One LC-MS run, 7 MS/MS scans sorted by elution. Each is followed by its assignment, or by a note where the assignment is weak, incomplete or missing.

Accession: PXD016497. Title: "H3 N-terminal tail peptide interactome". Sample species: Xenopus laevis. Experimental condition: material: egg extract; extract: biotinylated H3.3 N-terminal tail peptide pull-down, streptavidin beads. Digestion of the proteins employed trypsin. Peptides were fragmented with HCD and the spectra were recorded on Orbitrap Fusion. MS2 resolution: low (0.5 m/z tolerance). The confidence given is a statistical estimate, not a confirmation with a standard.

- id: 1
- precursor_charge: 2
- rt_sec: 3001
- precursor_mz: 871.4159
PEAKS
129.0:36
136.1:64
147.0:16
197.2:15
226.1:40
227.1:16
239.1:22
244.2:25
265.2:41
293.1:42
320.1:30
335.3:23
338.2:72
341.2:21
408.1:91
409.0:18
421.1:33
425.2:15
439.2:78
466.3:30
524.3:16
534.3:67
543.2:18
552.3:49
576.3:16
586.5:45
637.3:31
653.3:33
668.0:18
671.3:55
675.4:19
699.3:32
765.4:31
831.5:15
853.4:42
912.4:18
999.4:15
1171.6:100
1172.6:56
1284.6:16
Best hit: YEDYPENGVVQLTSK
Probability: 99%
Marked peaks: {"y(1)-H2O": 129.0, "y(1)": 147.0, "a(2)": 265.2, "b(2)": 293.1, "y(3)": 335.3, "b(3)": 408.1, "b(3) 13C": 409.0, "a(4)": 543.2, "y(5)": 576.3, "y(11)++": 586.5, "y(12)++ or b(5)": 668.0, "y(6)": 675.4, "y(8)": 831.5, "y(11)": 1171.6, "y(11) 13C": 1172.6}

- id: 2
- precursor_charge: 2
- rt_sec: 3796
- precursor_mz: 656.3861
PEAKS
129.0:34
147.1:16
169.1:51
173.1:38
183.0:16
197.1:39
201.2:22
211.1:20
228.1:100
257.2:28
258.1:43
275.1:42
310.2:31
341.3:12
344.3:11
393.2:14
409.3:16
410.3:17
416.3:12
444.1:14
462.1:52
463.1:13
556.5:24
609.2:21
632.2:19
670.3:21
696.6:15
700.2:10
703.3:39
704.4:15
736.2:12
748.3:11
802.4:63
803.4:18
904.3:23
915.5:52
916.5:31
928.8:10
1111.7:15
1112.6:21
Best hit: SIPVLVATDVAAR
Probability: 99%
Marked peaks: {"a(2)": 173.1, "b(2)-H2O": 183.0, "b(2)": 201.2, "y(2)-H2O": 228.1, "y(4)": 416.3, "y(11)++": 556.5, "b(6)": 609.2, "y(6)": 632.2, "y(7)": 703.3, "y(7) 13C": 704.4, "y(8)": 802.4, "y(8) 13C": 803.4, "y(9)": 915.5, "y(9) 13C": 916.5, "y(11)": 1111.7}

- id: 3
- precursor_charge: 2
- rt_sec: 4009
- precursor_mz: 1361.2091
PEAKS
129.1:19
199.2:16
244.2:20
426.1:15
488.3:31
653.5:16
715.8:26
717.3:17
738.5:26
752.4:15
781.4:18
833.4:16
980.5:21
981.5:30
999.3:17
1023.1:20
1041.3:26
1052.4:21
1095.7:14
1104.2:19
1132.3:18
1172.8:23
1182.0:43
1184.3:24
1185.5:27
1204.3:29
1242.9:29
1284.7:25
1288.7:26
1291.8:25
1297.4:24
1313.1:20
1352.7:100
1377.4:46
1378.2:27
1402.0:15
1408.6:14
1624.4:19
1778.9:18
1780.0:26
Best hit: NAESNAEVKGLDVDSLVIEHIQVNK
Probability: 90%
Marked peaks: {"y(1)-H2O": 129.1, "y(2)-NH3": 244.2, "y(4)": 488.3, "y(6)": 738.5, "y(8)": 980.5, "b(11)-H2O": 1095.7, "b(22)++": 1182.0, "y(22)++": 1204.3, "y(16)": 1778.9}

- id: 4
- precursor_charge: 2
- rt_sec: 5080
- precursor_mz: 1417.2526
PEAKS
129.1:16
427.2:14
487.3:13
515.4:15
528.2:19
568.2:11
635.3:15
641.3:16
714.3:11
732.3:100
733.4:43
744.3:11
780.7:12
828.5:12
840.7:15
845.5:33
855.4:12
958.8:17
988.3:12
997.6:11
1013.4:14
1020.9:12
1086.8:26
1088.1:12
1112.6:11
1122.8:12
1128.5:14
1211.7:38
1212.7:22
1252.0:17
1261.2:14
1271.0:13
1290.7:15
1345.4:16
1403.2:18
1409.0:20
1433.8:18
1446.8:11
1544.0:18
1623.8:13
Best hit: GNIKDLKDLDVSEYDAVIIPGGFGVAK
Probability: 90%
Marked peaks: {"y(1)-H2O": 129.1, "b(5)": 528.2, "y(7)": 635.3, "b(6)": 641.3, "y(8)-H2O or b(13)++": 714.3, "y(8)": 732.3, "y(8) 13C": 733.4, "y(9)-NH3": 828.5, "y(9)": 845.5, "y(10)": 958.8, "b(9)": 997.6, "y(21)-H2O++": 1088.1, "b(10)": 1112.6, "y(12)": 1128.5, "b(11)": 1211.7, "b(11) 13C": 1212.7}

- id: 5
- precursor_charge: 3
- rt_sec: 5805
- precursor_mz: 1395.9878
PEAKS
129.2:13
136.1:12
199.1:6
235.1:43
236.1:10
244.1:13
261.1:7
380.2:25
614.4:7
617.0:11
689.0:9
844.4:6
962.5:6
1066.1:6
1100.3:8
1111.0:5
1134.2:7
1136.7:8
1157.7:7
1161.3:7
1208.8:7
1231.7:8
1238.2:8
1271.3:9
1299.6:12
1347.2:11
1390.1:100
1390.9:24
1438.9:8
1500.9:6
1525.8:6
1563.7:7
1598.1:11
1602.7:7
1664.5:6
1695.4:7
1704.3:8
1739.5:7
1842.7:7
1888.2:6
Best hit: HPYFYAPELLYYANKYNGVFQECCQAEDKGACLLPK
Probability: 60%
Marked peaks: {"y(1)-H2O": 129.2, "Y immonium": 136.1, "b(2)": 235.1, "y(2)": 244.1, "b(3)-H2O": 380.2, "y(30)+++": 1136.7, "b(10)": 1231.7, "prec-H2O+++": 1390.1, "y(27)-H2O++": 1525.8, "y(30)-H2O++": 1695.4, "y(30)++": 1704.3}

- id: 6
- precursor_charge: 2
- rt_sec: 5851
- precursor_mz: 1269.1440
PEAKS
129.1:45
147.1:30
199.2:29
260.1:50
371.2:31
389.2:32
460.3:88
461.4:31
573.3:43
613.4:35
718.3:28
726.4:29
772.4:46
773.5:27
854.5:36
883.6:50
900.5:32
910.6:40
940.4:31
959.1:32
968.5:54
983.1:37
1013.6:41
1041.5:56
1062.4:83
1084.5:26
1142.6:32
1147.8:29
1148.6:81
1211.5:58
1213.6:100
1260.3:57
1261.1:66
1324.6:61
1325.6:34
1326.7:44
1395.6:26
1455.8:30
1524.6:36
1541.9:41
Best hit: LEGDSTDLHDQIAELQAQIAELK
Probability: 99%
Marked peaks: {"y(1)-H2O": 129.1, "y(1)": 147.1, "y(2)": 260.1, "y(3)": 389.2, "y(4)": 460.3, "y(4) 13C": 461.4, "y(5)": 573.3, "b(7)": 718.3, "y(7)": 772.4, "y(7) 13C": 773.5, "b(16)++": 883.6, "y(8)": 900.5, "y(16)++": 910.6, "a(9)": 940.4, "b(9)": 968.5, "b(18)++": 983.1, "y(9)": 1013.6, "y(10)": 1142.6, "y(21)++": 1147.8, "b(11)": 1211.5, "y(11)": 1213.6, "prec-H2O++": 1260.3, "prec-NH3++": 1261.1, "b(12)": 1324.6, "b(12) 13C": 1325.6, "y(12)": 1326.7, "b(13)": 1395.6, "b(14)": 1524.6}

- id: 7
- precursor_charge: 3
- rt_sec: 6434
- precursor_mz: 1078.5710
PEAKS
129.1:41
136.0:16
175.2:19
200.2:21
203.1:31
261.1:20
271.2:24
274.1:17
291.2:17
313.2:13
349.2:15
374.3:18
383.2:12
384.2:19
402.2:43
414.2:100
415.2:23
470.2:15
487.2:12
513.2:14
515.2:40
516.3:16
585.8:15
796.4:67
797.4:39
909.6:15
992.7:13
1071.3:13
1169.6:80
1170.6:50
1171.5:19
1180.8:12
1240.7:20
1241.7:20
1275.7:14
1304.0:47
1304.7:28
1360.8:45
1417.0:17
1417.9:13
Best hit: MAAQIIGNMYSLTDQKDLAPYLPSVVPGLK
Probability: 90%
Marked peaks: {"y(1)-H2O": 129.1, "Y immonium": 136.0, "b(2)": 203.1, "b(3)": 274.1, "b(4)": 402.2, "y(4)": 414.2, "y(4) 13C": 415.2, "a(5)": 487.2, "y(5)": 513.2, "b(5)": 515.2, "b(5) 13C": 516.3, "y(11)++": 585.8, "y(8)": 796.4, "y(8) 13C": 797.4, "y(9)": 909.6, "y(20)++": 1071.3, "y(11)": 1169.6, "y(11) 13C": 1170.6, "y(12)": 1240.7, "y(12) 13C": 1241.7, "y(24)++": 1304.0, "y(26)++": 1417.0}